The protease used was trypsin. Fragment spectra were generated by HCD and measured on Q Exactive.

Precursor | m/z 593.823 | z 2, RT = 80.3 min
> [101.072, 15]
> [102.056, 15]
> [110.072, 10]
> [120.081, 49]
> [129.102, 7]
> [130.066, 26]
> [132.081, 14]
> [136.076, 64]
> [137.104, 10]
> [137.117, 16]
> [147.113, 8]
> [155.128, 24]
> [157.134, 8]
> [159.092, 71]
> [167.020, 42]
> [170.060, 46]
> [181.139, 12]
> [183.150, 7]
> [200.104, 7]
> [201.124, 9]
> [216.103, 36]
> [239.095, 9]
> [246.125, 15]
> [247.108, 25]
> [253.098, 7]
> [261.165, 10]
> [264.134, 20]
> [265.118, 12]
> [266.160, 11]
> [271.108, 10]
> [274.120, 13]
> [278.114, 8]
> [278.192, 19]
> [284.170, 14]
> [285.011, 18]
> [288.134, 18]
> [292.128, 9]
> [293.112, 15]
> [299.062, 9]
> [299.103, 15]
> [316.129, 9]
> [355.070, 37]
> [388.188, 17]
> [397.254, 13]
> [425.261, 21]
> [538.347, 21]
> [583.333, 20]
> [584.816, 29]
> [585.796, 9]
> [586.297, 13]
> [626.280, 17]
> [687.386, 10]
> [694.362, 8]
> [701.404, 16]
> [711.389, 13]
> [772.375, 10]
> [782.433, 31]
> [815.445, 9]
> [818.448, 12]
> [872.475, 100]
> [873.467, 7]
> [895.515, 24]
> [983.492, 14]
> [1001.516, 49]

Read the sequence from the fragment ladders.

With m/z 593.823 and charge 2+, the precursor has a neutral mass of 1185.631 Da.

With water plus a proton (19.018) as the starting point, the y ladder from the C-terminus reads:
y1 155.128: +136.110 = K(+8.01)
y2 284.170: +129.042 = E
y3 397.254: +113.084 = L/I
y4 583.333: +186.079 = W
y5 711.389: +128.056 = Q
y6 782.433: +71.044 = A
y7 895.515: +113.082 = L/I
The whole peptide (MH+) lies 291.12 above the last y ion, matching a gap (could be Q + Y, in either order)

Result: {291.12}LAQWLEK[Label:13C(6)15N(2)], incomplete where a mass is shown. L stands for leucine or isoleucine, which have the same mass.

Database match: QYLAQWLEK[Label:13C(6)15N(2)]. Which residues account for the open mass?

Gap 291.12 -> QY (291.122)
Total: 1185.627 Da calculated, 1185.631 Da from the precursor.

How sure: almost certain
Fragment assignments:
155.128  y1
284.170  y2
397.254  y3
583.333  y4
711.389  y5
782.433  y6
895.515  y7
292.128  b2
137.117  y1-H2O
266.160  y2-H2O
694.362  y5-NH3
274.120  b2-H2O
388.188  b3-NH3
586.297  b5-H2O
772.375  b6-H2O
101.072  a1
264.134  a2
584.816  precursor-H2O(2+)
102.056  Imm-E
136.076  Imm-Y
159.092  Imm-W